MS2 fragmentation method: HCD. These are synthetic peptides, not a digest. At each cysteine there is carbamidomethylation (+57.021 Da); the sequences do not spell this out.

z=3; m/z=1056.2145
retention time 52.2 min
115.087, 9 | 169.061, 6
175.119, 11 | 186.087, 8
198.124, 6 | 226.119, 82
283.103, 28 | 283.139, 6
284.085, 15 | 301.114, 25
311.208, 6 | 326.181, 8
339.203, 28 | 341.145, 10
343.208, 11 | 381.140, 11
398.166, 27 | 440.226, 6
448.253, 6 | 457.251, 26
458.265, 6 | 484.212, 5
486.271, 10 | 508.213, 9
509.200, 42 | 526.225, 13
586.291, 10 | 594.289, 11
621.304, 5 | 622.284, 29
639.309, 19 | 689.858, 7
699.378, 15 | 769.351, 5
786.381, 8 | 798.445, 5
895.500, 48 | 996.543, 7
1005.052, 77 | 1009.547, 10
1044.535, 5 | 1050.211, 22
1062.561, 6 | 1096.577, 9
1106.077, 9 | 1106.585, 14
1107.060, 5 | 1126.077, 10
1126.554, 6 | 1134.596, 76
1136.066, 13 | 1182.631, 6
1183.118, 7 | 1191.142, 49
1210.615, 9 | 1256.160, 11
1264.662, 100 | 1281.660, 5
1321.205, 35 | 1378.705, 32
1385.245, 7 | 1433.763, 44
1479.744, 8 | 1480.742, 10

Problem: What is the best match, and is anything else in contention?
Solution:
#1 QGDPQIFLGSDFRLLTPANSNPVLENPAR	99%

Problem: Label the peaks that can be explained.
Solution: 175.119 (y(1)), 343.208 (y(3)), 457.251 (y(4)), 586.291 (y(5)), 699.378 (y(6)), 798.445 (y(7)), 895.500 (y(8)), 448.253 (y(8)++), 1009.547 (y(9)), 1096.577 (y(10)), 1210.615 (y(11)), 1281.660 (y(12)), 1378.705 (y(13)), 689.858 (y(13)++), 1479.744 (y(14)), 1005.052 (y(18)++), 1062.561 (y(19)++), 1106.077 (y(20)++), 1134.596 (y(21)++), 1264.662 (y(23)++), 1321.205 (y(24)++), 1385.245 (y(25)++), 1433.763 (y(26)++), 186.087 (b(2)), 301.114 (b(3)), 398.166 (b(4)), 526.225 (b(5)), 639.309 (b(6)), 786.381 (b(7)), 326.181 (y(3)-NH3), 440.226 (y(4)-NH3), 996.543 (y(18)-NH3++), 1126.077 (y(21)-NH3++), 1256.160 (y(23)-NH3++), 169.061 (b(2)-NH3), 283.103 (b(3)-H2O), 284.085 (b(3)-NH3), 381.140 (b(4)-NH3), 508.213 (b(5)-H2O), 509.200 (b(5)-NH3), 621.304 (b(6)-H2O), 622.284 (b(6)-NH3), 769.351 (b(7)-NH3), 1050.211 (precursor-H2O+++), 198.124 (internal PQ-CO), 226.119 (internal PQ), 283.139 (internal PAN), 339.203 (internal PQI), 341.145 (internal DPQ), 484.212 (internal PANSN), 486.271 (internal PQIF), 1106.585 (y(20)++ isotope), 1480.742 (y(14) isotope)

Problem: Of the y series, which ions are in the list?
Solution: y1, y3, y4, y5, y6, y7, y8, y9, y10, y11, y12, y13, y14, y18, y19, y20, y21, y23, y24, y25 and y26.

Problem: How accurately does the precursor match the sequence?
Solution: The error is +0.3 ppm relative to the theoretical m/z of 1056.2142.

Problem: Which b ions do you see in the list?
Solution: b2, b3, b4, b5, b6 and b7.